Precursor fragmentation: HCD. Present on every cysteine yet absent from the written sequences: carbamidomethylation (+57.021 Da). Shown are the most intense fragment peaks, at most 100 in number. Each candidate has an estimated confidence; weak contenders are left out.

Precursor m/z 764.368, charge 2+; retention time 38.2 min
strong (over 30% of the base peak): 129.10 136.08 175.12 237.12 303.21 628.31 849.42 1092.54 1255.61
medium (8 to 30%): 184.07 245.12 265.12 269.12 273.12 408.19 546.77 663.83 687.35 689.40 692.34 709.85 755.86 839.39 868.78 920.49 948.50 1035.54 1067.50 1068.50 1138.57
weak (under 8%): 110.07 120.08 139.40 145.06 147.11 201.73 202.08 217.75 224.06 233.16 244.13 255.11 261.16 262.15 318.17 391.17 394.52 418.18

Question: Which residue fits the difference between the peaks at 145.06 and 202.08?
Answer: Observed difference: 57.02. Matching residue: glycine (G). Residue mass: 57.02.

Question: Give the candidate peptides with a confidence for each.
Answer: GSGAYGSVCSAIDKR - 99%

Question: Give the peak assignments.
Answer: 136.08 [Imm-Y]; 145.06 [b2]; 175.12 [y1]; 184.07 [b3-H2O]; 202.08 [b3]; 244.13 [internal DK]; 245.12 [a4]; 255.11 [b4-H2O]; 273.12 [b4]; 303.21 [y2]; 418.18 [b5-H2O]; 546.77 [y10²⁺]; 628.31 [y11²⁺]; 663.83 [y12²⁺]; 689.40 [y6]; 692.34 [y13²⁺]; 755.86 [precursor-NH3²⁺]; 849.42 [y7]; 948.50 [y8]; 1035.54 [y9]; 1092.54 [y10]; 1255.61 [y11]

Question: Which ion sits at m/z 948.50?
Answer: The m/z 948.50 peak is y8, meaning the last 8 residues (VCSAIDKR), charge 1+.